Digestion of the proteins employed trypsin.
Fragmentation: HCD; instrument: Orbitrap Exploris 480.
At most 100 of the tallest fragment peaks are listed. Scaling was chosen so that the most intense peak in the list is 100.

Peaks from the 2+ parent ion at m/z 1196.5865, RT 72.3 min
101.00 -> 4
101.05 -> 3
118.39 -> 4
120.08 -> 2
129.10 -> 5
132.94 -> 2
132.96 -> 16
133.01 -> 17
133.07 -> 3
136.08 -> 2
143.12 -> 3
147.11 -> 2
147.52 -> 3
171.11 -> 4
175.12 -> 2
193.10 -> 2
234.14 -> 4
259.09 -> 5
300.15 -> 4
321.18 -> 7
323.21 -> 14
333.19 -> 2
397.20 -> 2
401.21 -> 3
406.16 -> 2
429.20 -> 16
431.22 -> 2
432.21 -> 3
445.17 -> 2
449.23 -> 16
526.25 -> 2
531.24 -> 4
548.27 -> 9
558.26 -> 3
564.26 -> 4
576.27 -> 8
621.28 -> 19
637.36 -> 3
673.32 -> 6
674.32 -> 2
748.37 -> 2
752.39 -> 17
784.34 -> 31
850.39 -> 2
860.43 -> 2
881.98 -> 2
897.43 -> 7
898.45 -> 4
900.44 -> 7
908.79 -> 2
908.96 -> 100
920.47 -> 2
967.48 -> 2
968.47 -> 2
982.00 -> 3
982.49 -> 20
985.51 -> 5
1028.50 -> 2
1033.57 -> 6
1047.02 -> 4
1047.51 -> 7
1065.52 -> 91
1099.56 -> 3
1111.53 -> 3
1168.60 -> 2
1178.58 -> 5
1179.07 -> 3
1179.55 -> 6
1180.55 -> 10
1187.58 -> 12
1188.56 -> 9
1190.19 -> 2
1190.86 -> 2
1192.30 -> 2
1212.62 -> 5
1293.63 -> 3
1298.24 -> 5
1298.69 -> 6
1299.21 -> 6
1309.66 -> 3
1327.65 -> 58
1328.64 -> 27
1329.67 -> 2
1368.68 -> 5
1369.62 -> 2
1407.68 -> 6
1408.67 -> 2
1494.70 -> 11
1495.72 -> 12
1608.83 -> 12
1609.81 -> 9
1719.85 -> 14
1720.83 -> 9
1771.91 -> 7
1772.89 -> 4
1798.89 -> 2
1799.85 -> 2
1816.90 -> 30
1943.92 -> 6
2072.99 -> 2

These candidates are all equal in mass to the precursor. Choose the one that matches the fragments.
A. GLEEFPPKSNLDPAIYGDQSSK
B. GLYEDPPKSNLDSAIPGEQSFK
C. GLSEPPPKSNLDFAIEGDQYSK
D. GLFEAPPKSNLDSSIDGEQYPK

Best fit: A

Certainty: 0.99
Identified fragments:
y1 147.11
y2 234.14
y3 321.18
y4 449.23
y5 564.26
y6 621.28
y7 784.34
y8 897.43
y9 968.47
y10 1065.52
y11 1180.55
y12 1293.63
y13 1407.68
y14 1494.70
y16 1719.85
y16++ 860.43
y17 1816.90
y17++ 908.96
y18++ 982.49
y19++ 1047.02
y20++ 1111.53
b2 171.11
b3 300.15
b4 429.20
b5 576.27
b6 673.32
b8 898.45
b9 985.51
b10 1099.56
b11 1212.62
b12 1327.65
b14 1495.72
b14++ 748.37
b15 1608.83
b16 1771.91
b18 1943.92
y1-H2O 129.10
y4-H2O 431.22
y4-NH3 432.21
y10-H2O 1047.51
y17-H2O 1798.89
y17-NH3 1799.85
y17-NH3++ 900.44
b5-H2O 558.26
b9-H2O 967.48
b12-H2O 1309.66
a2 143.12
a4 401.21
a5 548.27
precursor-H2O++ 1187.58
EE internal 259.09
PPK internal 323.21
LDPA internal 397.20
EEF internal 406.16
PPKSNL internal 637.36
immonium F 120.08
immonium Y 136.08